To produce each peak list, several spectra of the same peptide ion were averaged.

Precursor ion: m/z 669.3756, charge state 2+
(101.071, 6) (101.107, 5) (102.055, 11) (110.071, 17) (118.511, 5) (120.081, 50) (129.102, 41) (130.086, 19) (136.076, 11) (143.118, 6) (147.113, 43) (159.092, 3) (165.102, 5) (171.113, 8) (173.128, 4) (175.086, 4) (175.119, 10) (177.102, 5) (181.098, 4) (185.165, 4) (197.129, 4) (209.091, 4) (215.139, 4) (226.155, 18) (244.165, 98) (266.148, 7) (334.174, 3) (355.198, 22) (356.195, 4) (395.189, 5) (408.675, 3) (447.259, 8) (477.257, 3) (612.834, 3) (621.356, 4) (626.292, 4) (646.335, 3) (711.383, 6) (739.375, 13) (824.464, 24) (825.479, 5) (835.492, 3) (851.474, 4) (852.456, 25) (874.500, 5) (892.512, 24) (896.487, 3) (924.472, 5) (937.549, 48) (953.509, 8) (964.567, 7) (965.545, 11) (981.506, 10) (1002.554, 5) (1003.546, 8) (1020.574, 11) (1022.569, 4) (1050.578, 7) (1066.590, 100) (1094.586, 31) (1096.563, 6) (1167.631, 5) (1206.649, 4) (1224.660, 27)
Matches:
- IGFQGTLLIEPK, carrying a sodium ion in place of a proton (+21.982 Da) at an undetermined site (very high, 99%)
Protein: Xylose isomerase (xylA, P00944)
Position in protein: 223-234
Species: Escherichia coli
Identified fragments: [(101.071, "immonium Q"), (101.107, "immonium K"), (120.081, "immonium F"), (129.102, "y1-H2O"), (130.086, "y1-NH3"), (143.118, "a2"), (147.113, "y1"), (171.113, "b2"), (197.129, "internal TL-H2O"), (215.139, "internal TL"), (226.155, "y2-H2O"), (244.165, "y2"), (395.189, "y3"), (612.834, "y11++"), (621.356, "y5"), (835.492, "y7"), (874.500, "y8-H2O"), (892.512, "y8"), (1002.554, "y9-H2O"), (1003.546, "y9-NH3"), (1020.574, "y9"), (1066.590, "a10"), (1094.586, "b10"), (1167.631, "y10"), (1206.649, "y11-H2O"), (1224.660, "y11")]

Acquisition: The biological material was derived from Escherichia coli. Peptides were fragmented with HCD.